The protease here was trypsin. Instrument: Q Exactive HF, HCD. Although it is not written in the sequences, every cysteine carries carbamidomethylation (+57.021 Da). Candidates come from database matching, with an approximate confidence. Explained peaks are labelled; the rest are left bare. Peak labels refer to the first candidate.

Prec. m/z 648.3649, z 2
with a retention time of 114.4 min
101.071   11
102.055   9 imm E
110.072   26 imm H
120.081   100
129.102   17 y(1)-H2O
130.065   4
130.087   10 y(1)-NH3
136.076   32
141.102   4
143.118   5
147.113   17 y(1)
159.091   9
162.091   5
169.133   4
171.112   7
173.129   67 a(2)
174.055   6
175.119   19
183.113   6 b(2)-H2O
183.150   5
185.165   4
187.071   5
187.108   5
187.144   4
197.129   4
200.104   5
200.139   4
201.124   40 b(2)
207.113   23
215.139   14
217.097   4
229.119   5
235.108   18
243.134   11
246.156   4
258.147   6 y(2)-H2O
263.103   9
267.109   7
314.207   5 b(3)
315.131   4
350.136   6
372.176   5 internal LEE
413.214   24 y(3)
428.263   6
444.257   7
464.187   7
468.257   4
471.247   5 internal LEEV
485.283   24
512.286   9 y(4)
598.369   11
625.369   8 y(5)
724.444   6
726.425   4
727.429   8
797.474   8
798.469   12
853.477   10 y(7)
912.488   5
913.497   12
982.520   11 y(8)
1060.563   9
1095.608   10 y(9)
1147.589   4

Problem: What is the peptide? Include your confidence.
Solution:
1. SILEEVLVHEK	99%

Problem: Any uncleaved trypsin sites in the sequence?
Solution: Zero missed sites.

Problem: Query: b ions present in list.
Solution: b2 and b3.